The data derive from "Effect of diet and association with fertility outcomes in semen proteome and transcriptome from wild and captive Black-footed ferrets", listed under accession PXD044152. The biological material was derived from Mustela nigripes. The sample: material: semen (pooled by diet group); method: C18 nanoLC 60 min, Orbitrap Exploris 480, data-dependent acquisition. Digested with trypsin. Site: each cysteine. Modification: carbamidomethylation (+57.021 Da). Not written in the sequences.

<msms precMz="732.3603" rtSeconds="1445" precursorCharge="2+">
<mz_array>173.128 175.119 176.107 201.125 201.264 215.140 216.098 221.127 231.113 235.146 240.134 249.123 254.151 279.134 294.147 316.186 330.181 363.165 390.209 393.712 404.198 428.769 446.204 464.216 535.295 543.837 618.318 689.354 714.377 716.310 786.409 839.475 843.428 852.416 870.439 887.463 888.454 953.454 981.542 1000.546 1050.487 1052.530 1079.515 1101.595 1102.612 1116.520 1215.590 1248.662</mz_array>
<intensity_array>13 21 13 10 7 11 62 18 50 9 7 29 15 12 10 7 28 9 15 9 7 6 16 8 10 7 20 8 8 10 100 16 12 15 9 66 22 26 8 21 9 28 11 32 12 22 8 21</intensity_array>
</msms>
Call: FTVYTTSELQM(+15.99)K
Certainty: 99%
Modified residues: oxidation on M11
Chemical formula: C65H102N14O22S
Monoisotopic mass: 1462.7014 Da
Error: +3.2 ppm
Explained intensity: 28%
Bond coverage: 6 of 11
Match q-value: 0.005
Fragment ions:
- 294.147: y2
- 535.295: y4
- 852.416: y7
- 953.454: y8
- 1116.520: y9
- 1215.590: y10
- 249.123: b2
- 404.198: y3-H2O
- 1052.530: y9-CH4SO
- 231.113: b2-H2O
- 330.181: b3-H2O
- 221.127: a2
Likely also present: SQFTITPGSEQIR (2+, m/z 732.37): y1 175.119, b2 216.098, b3 363.165, b4 464.216, y6 689.354, y7 786.409, y8 887.463, y9 1000.546, y10 1101.595, y11 1248.662